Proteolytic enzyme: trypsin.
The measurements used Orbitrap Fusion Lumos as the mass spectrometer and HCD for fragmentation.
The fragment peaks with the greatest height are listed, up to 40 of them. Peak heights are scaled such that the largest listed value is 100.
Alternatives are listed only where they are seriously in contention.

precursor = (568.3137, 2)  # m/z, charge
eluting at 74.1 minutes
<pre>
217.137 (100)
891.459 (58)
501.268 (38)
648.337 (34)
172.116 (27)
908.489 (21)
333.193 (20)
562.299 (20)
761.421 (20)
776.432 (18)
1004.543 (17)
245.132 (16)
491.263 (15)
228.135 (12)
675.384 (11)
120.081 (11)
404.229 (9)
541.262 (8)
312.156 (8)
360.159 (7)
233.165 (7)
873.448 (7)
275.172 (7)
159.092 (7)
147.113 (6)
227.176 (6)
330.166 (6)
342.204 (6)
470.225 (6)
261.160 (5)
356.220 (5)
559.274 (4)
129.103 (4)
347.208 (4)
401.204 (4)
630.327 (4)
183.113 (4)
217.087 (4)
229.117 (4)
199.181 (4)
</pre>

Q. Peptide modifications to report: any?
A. Negative.

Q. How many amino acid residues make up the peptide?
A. 11 residues in total.

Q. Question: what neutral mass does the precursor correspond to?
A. The value is 1134.613 Da, the product of (m/z − 1.00728) and 2.

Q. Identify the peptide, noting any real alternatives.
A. AGVFLFPEGAK - firm

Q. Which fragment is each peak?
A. 120.081 = immonium F, 129.103 = y1-H2O, 147.113 = y1, 228.135 = b3, 275.172 = y3, 501.268 = y5, 630.327 = y6-H2O, 648.337 = y6, 761.421 = y7, 891.459 = y8-NH3, 908.489 = y8
Further peaks fit a co-eluting peptide: MLDTLASAWK [z=2] - 245.132 = b2, 333.193 = y2, 360.159 = b3, 404.229 = y3, 491.263 = y4, 562.299 = y5, 675.384 = y6, 776.432 = y7, 1004.543 = y9